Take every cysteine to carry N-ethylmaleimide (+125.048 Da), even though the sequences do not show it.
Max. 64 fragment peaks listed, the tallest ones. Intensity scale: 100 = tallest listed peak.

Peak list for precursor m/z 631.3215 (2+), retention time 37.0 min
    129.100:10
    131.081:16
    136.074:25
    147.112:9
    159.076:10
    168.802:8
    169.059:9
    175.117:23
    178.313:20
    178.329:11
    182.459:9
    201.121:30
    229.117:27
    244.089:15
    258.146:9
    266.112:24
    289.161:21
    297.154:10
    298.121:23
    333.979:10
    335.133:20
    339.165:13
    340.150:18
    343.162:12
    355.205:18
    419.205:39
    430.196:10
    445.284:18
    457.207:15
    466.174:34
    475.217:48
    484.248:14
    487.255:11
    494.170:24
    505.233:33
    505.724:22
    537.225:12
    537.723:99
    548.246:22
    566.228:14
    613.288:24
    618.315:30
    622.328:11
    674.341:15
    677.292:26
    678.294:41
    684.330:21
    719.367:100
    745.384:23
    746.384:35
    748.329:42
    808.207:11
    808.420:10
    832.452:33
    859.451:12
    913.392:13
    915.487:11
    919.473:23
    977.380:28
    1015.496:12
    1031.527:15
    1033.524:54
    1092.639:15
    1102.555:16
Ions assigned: y1 +R 175.117 | y2 +N 289.161 | y4 +TD 505.233 | y5 +I 618.315 | y6 +T 719.367 | y7 +L 832.452 | y8 +S 919.473 | y9 +N 1033.524 | b2 +VE 229.117 | b3 +N 343.162 | b4 +S 430.196 | a2 201.121 | prec-H2O++ 622.328
Best match: VENSLTITDNR
Confidence in the match: 99%
Also possible: -
Modifications: none | Formula: C51H88N16O21 | Monoisotopic mass: 1260.6310 Da | Backbone bonds with an ion: 8 of 10 | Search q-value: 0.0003 | Observed mass: 1260.628 Da

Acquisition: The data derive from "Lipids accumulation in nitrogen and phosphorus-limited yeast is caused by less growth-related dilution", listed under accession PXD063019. The study covers Yarrowia lipolytica and Rhodotorula toruloides. Experimental condition: strain: IFO0880; material: cells; method: label-free data-dependent acquisition, Orbitrap Fusion Lumos. enzyme=trypsin. Spectra were acquired by HCD fragmentation.